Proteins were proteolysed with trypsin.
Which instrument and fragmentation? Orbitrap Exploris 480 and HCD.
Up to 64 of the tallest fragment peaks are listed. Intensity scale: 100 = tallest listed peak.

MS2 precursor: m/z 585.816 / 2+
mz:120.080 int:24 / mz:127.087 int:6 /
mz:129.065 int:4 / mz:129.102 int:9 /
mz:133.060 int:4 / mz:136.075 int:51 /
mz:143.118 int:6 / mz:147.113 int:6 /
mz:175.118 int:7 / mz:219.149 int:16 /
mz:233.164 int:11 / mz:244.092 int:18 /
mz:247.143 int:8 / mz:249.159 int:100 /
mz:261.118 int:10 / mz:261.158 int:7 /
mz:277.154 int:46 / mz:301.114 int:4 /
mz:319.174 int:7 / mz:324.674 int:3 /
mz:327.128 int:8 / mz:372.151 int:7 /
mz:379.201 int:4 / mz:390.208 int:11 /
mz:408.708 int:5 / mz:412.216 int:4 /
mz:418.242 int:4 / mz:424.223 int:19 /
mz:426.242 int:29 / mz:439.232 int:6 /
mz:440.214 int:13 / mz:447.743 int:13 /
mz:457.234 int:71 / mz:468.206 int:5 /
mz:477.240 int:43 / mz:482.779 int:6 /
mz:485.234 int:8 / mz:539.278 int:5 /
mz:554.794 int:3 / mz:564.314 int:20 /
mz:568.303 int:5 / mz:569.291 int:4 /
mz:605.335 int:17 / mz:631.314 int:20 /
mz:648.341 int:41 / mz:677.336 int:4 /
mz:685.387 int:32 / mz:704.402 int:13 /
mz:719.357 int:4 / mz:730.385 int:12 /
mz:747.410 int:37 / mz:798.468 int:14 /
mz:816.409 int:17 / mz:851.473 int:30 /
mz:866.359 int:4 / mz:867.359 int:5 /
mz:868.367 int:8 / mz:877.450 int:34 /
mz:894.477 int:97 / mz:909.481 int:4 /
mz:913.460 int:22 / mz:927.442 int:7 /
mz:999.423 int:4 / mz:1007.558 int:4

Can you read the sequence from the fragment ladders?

Taking the precursor at m/z 585.816 with its charge of 2+, we get a neutral mass of 1169.617 Da.

Take water plus a proton (19.018) as the start and read the y series from the C-terminus:
y1 175.118: +156.100 = R
y3 319.174: +144.056 = perhaps G + S (order unknown)
y4 390.208: +71.034 = A
y5 477.240: +87.032 = S
y6 648.341: +171.101 = K(+43.01)
y7 747.410: +99.069 = V
y8 894.477: +147.067 = F
y9 1007.558: +113.081 = L/I
Intact peptide (MH+) less the final y ion: 163.07 = Y

b series (read from the N-terminus; start 1.007, a proton):
b2 277.154: +276.147 = perhaps L/I + Y (order unknown)
b3 424.223: +147.069 = F
b(n) 909.481: +485.258 = a gap (residues unknown)
Difference between MH+ less water and the last b ion: 243.13 = perhaps D + K, or R + S (order unknown)

Given the precursor mass, the b ion at 909.481 and the y ion at 319.174 break bonds that are 57.02 apart: G
Given the precursor mass, the b ion at 909.481 and the y ion at 175.118 break bonds that are 87.03 apart: S

The match is the peptide YIFVK[Carbamyl]SAGSR. Its calculated mass is 1169.619 Da. Caveat: nothing in these steps tells L from I.

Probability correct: 0.90
Annotation:
120.080 → imm. F
129.065 → int AG
136.075 → imm. Y
175.118 → y1
219.149 → int FV-28
233.164 → int IF-28
247.143 → int FV
249.159 → a2
261.158 → int IF
277.154 → b2
319.174 → y3
324.674 → y6^2
390.208 → y4
418.242 → int FVK[Carbamyl]
424.223 → b3
439.232 → y8-17^2
447.743 → y8^2
477.240 → y5
631.314 → y6-17
648.341 → y6
730.385 → y7-17
747.410 → y7
877.450 → y8-17
894.477 → y8
909.481 → b8
1007.558 → y9